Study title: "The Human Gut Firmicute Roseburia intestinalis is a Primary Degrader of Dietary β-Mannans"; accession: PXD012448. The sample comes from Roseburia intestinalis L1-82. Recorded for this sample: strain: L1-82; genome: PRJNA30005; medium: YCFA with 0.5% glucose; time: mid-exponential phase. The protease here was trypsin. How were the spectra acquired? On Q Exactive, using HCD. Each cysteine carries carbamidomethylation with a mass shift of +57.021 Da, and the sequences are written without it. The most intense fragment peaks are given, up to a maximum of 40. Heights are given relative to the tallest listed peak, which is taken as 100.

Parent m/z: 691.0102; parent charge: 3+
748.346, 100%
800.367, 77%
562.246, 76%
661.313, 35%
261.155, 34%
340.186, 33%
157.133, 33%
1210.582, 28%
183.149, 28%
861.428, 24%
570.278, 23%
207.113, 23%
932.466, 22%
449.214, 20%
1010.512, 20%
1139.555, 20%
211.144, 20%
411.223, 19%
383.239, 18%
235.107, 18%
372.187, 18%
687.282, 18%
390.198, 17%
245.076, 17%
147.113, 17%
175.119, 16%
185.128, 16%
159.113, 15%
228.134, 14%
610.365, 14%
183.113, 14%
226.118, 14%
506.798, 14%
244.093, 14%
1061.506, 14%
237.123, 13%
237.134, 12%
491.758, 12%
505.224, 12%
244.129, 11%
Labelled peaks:
748.346,y7
800.367,b7
562.246,y5
661.313,y6
261.155,y2
340.186,int. PLE
157.133,int. AI-CO
1210.582,b11
183.149,int. LP-CO
861.428,y8
570.278,b10²⁺
207.113,a2
932.466,y9
449.214,b8²⁺
1010.512,b9
1139.555,b10
211.144,int. LP
411.223,int. PLEA
235.107,b2
372.187,y3-H2O
687.282,b6
390.198,y3
245.076,int. DE
147.113,y1
185.128,int. AI
228.134,int. NL
244.093,int. EN
1061.506,y10
505.224,y4
244.129,y2-NH3
Interpretation: YASNHNLPLEAISVGDENK
How sure: near certain, 99%
Molecular formula: C89H139N25O32
Theoretical neutral mass: 2070.0018 Da
Precursor mass error: +3.4 ppm
Share of listed intensity explained: 85%
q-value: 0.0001
Precursor neutral mass: 2070.009 Da
Order not shown by the fragments: Y1-A2, S3-N6